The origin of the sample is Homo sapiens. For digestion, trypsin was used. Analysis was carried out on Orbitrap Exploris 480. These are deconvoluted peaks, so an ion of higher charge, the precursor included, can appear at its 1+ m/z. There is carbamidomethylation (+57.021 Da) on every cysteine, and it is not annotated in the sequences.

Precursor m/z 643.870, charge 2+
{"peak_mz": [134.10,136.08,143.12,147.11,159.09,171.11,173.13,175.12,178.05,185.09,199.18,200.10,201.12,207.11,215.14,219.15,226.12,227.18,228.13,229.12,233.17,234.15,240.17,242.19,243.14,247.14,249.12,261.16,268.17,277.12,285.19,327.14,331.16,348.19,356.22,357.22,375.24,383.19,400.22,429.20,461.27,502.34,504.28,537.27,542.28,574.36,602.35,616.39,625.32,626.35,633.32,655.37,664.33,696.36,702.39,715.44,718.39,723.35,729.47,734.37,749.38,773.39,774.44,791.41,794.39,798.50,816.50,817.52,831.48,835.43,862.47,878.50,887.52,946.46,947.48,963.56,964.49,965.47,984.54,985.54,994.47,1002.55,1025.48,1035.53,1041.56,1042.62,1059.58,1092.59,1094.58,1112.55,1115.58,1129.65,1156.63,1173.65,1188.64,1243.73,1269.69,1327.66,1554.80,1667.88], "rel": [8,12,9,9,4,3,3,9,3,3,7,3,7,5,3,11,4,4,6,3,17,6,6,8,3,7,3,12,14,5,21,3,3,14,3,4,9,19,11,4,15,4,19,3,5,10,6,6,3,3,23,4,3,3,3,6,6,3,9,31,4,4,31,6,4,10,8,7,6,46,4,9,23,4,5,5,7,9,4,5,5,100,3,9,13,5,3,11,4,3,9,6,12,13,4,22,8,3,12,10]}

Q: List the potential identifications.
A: LK(carb)DLEALLNSK
Est. probability: 90%

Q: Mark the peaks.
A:
m/z 1002.55: y9
m/z 774.44: y7
m/z 887.52: y8
m/z 285.19: b2
m/z 383.19: b3-NH3
m/z 461.27: y4
m/z 348.19: y3
m/z 268.17: b2-NH3
m/z 1173.65: y10
m/z 1156.63: y10-NH3
m/z 400.22: b3
m/z 574.36: y5
m/z 147.11: y1
m/z 234.15: y2
m/z 984.54: y9-H2O
m/z 429.20: DLEA internal
m/z 625.32: b5-NH3
m/z 696.36: b6-NH3
m/z 331.16: y3-NH3

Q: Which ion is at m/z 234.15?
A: At m/z 234.15: y2, corresponding to the last 2 residues (SK), charge 1+.